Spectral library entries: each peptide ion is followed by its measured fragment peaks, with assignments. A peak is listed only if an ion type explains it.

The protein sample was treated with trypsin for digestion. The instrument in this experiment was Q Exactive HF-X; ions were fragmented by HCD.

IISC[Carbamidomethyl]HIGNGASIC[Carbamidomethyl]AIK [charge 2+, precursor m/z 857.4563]
-----
147.11:0.29 (y1)
199.18:0.28 (a2)
227.18:0.20 (b2)
260.20:0.23 (y2)
296.20:0.15 (b3-18)
314.21:0.20 (b3)
491.27:0.29 (y4)
583.31:0.25 (a5)
611.30:0.49 (b5)
620.84:0.26 (y12^2)
696.40:0.15 (a6)
724.39:0.39 (b6)
744.37:0.55 (y14^2)
819.45:0.16 (y8)
990.52:1.00 (y10)
1103.60:0.36 (y11)
1240.66:0.20 (y12)
-----
ID confidence: 0.99

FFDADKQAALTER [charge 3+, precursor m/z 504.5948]
-----
120.08:1.00 (immonium F)
158.09:0.08 (y1-17)
175.12:0.32 (y1)
267.15:0.31 (a2)
295.15:0.05 (b2)
304.17:0.05 (y2)
405.21:0.09 (y3)
458.77:0.06 (y8^2)
518.30:0.12 (y4)
551.80:0.06 (y10^2)
571.33:0.07 (y5-18)
589.34:0.11 (y5)
609.32:0.18 (y11^2)
660.38:0.20 (y6)
682.85:0.10 (y12^2)
788.43:0.15 (y7)
-----
ID confidence: 0.99

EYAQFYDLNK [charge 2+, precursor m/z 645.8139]
-----
101.07:0.26 (immonium Q)
102.06:0.24 (a1)
120.08:0.48 (immonium F)
129.10:0.93 (y1-18)
130.09:0.39 (y1-17)
136.08:0.49 (immonium Y)
147.12:0.83 (y1)
261.16:0.40 (y2)
265.12:1.00 (a2)
275.11:0.23 (b2-18)
293.12:0.28 (b2)
346.14:0.28 (b3-18)
374.25:0.23 (y3)
426.17:0.22 (int(FYD))
455.23:0.14 (y7-18^2)
474.20:0.16 (b4-18)
489.27:0.30 (y4)
652.34:0.43 (y5)
799.41:0.70 (y6)
910.45:0.33 (y7-17)
998.51:0.39 (y8)
-----
ID confidence: 0.99